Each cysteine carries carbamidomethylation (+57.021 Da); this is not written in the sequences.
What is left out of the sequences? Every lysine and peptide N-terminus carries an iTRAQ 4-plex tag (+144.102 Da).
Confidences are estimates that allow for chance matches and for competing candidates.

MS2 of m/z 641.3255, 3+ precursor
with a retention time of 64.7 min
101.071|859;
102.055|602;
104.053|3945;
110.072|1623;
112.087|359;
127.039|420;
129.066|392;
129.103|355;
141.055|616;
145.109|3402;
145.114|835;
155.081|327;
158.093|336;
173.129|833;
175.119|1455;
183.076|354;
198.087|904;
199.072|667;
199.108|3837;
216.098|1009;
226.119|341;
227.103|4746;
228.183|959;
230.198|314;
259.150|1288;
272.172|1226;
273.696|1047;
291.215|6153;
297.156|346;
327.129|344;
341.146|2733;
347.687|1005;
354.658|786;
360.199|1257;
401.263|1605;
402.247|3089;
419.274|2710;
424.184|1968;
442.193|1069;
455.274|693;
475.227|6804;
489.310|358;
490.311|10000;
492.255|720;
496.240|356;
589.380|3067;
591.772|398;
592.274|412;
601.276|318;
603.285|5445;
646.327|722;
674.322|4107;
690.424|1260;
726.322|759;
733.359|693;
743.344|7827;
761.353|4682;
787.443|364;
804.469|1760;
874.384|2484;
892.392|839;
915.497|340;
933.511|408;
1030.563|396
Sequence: NTDQASMPENTVAQK (0.99)
Calculated mass: 1920.9455 Da
Precursor error: +4.8 ppm
Ion assignments: y1 = 291.215; y2 = 419.274; y3 = 490.311; y4 = 589.380; y5 = 690.424; y6 = 804.469; y7 = 933.511; y8 = 1030.563; b1 = 259.150; b2 = 360.199; b3 = 475.227; b4 = 603.285; b5 = 674.322; b6 = 761.353; b7 = 892.392; y2-H2O = 401.263; y2-NH3 = 402.247; y6-NH3 = 787.443; y7-H2O = 915.497; b6-H2O = 743.344; b7-H2O = 874.384; a5 = 646.327; a6 = 733.359; int(NT-H2O) = 198.087; int(PE-CO) = 199.108; int(NT) = 216.098; int(PE) = 227.103; int(PEN) = 341.146; int(PENT) = 442.193; immonium Q = 101.071; immonium E = 102.055; immonium M = 104.053; intact tag = 145.109

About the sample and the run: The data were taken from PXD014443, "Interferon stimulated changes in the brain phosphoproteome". The sample was obtained from Mus musculus. Recorded for this sample: material: primary astrocytes; extract: singly phosphorylated peptides; fraction: 2. Enzyme: trypsin. Analysis was carried out on Q Exactive.